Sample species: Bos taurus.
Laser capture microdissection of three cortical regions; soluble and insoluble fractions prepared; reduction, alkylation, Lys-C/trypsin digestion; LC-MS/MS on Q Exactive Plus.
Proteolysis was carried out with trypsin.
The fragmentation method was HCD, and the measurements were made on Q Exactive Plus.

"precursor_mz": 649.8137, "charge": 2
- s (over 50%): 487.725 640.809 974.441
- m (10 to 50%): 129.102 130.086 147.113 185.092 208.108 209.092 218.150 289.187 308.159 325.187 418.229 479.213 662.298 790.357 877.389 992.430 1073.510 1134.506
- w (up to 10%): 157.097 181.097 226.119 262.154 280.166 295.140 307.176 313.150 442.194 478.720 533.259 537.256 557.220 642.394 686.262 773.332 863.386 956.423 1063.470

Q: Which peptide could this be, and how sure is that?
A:
1. QPVPSQEDEAAK	99%

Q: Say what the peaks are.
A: 487.73: y9++; 640.81: parent-H2O++; 974.44: y9; 208.11: b2-H2O; 877.39: y8; 147.11: y1; 325.19: b3; 218.15: y2; 129.10: y1-H2O; 308.16: b3-NH3; 418.23: y4; 209.09: b2-NH3; 790.36: y7; 130.09: y1-NH3; 662.30: y6; 1073.51: y10; 479.21: y9-NH3++; 185.09: internal PS; 289.19: y3; 1134.51: b11-H2O; 992.43: b9-H2O; 307.18: b3-H2O; 157.10: internal PS-CO; 863.39: b8-H2O; 1063.47: b10-H2O; 557.22: internal PSQED; 533.26: y5; 537.26: y10++; 313.15: internal PSQ; 478.72: y9-H2O++; 686.26: internal PSQEDE; 773.33: y7-NH3; 226.12: b2; 442.19: internal PSQE; 295.14: internal PSQ-H2O; 956.42: y9-H2O

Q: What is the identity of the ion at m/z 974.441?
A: m/z 974.441 is labelled y9, which refers to the last 9 residues (PSQEDEAAK), charge 1+.

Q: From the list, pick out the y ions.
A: y1, y2, y3, y4, y5, y6, y7, y8, y9 and y10.